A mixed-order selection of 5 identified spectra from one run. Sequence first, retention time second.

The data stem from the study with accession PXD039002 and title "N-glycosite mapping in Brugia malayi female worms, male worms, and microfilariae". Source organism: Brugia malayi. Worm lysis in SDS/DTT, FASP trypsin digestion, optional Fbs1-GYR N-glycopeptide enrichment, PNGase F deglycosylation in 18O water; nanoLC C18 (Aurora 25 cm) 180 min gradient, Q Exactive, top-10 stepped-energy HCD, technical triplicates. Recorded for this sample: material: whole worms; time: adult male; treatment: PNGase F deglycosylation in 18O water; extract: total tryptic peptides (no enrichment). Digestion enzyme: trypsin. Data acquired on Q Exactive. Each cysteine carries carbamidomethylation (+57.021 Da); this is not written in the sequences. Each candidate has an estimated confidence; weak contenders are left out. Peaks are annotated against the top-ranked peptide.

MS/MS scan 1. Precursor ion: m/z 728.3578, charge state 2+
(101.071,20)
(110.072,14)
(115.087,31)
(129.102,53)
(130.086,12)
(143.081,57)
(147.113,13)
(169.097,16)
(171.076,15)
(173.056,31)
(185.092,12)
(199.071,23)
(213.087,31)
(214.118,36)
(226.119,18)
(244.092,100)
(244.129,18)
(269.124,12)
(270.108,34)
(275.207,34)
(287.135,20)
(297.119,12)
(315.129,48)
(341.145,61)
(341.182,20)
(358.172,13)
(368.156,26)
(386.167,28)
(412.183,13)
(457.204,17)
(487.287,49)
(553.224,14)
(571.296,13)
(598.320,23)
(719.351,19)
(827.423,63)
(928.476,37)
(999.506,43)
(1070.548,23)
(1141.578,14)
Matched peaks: b3 244.09, y7 827.42, internal PDQ 341.15, internal AA 143.08, y1-H2O 129.10, y4 487.29, b4 315.13, y9 999.51, y8 928.48, internal AAA 214.12, y2 275.21, internal AA-CO 115.09, internal PD 213.09, b2 173.06, b5 386.17, b5-H2O 368.16, y10 1070.55, y5-NH3 598.32, a4 287.14, immonium Q 101.07, internal PDK 341.18, precursor-H2O^2 719.35, internal QP 226.12, internal DK 244.13, b6 457.20, internal PDQPD 553.22, y11 1141.58, y11^2 571.30, y1 147.11, a5 358.17, internal PD-CO 185.09, b4-H2O 297.12, y1-NH3 130.09
Putative IDs:
1. GDAAAAATPDQPDKK - 99%
RT (min): 112.3

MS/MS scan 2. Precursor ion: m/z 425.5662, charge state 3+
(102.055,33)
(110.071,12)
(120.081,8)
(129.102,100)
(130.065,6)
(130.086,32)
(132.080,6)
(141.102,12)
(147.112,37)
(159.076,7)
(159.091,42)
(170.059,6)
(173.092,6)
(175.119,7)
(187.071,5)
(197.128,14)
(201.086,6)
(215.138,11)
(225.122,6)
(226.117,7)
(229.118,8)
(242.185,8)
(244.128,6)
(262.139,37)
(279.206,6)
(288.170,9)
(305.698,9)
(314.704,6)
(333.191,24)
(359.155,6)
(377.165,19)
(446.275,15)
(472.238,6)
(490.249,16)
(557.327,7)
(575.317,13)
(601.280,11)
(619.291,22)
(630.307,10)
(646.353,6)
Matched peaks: y1-H2O 129.10, y1 147.11, y2 262.14, immonium E 102.06, y1-NH3 130.09, y5 619.29, y3 377.17, y4 490.25, y5-H2O 601.28, b2 242.19, b5 557.33, y2-H2O 244.13, y4-H2O 472.24, y3-H2O 359.16
Putative IDs:
1. LKIDSVELDDK - 99%
RT (min): 139.6

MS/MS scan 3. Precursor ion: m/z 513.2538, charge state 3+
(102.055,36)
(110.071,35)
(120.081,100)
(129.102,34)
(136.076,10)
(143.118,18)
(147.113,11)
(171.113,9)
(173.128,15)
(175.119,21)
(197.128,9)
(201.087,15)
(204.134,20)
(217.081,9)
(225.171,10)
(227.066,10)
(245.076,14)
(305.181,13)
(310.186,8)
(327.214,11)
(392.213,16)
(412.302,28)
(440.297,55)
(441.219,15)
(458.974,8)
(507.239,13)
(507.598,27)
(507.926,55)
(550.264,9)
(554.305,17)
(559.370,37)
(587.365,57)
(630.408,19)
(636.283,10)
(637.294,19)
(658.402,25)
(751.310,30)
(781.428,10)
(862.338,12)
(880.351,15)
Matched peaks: immonium F 120.08, b5 587.37, b4 440.30, a5 559.37, immonium E 102.06, y1-H2O 129.10, y7 751.31, a4 412.30, b6 658.40, y2 204.13, a6 630.41, internal IG-CO 143.12, y4 392.21, internal AE 201.09, y8 880.35, internal ED 245.08, y5 507.24, y3 305.18, y8-H2O 862.34, y1 147.11, b3 327.21, y6 636.28, internal ED-H2O 227.07, internal IG 171.11, internal ED-CO 217.08, b3-NH3 310.19
Putative IDs:
1. RIGLFAEDEDSTGK - 99%
RT (min): 147.2

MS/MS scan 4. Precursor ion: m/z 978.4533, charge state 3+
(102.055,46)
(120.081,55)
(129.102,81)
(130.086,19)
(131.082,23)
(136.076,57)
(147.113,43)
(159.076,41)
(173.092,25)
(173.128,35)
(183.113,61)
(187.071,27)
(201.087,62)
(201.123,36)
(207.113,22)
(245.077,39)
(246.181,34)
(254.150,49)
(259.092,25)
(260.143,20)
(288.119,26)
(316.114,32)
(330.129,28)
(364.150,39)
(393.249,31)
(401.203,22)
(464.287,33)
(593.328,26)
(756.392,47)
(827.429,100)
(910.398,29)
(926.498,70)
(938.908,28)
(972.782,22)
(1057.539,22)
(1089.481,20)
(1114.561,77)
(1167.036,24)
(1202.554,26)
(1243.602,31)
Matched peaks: y7 827.43, y1-H2O 129.10, y10 1114.56, y8 926.50, internal AE 201.09, b2-H2O 183.11, immonium Y 136.08, immonium F 120.08, b3-H2O 254.15, y6 756.39, immonium E 102.06, y1 147.11, internal SA 159.08, internal AYE 364.15, internal DE 245.08, b2 201.12, a2 173.13, y2 246.18, y4 464.29, internal EAD 316.11, y11 1243.60, y3 393.25, b17^2 910.40, internal AEE 330.13, b18^2 938.91, internal AD 187.07, y5 593.33, y22^2 1202.55, internal SAE 288.12, internal AE-CO 173.09, internal EE 259.09, y21^2 1167.04, internal SA-CO 131.08, precursor-NH3^3 972.78, b4 401.20, y9 1057.54, b10 1089.48, internal MK 260.14, y1-NH3 130.09
Putative IDs:
1. LSAEEADEIMKGTEDAEGMVAYEAFVK - 99%
RT (min): 162.7

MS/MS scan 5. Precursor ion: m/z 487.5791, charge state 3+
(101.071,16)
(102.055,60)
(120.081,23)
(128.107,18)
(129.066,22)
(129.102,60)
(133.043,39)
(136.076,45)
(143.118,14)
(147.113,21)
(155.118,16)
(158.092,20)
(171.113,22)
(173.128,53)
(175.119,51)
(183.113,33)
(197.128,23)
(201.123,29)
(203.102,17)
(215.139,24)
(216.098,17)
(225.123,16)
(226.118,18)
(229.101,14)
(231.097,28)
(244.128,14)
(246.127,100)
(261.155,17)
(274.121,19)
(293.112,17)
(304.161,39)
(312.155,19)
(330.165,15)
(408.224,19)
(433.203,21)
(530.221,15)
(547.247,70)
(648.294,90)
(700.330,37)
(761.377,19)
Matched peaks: y5 648.29, y4 547.25, immonium E 102.06, a2 173.13, y1 175.12, y2 304.16, b2-H2O 183.11, b2 201.12, y3 433.20, y1-NH3 158.09, y6 761.38, b3-H2O 312.16, b3 330.17, y4-NH3 530.22
Putative IDs:
1. VTELGAELTNEER - 99%
RT (min): 121.4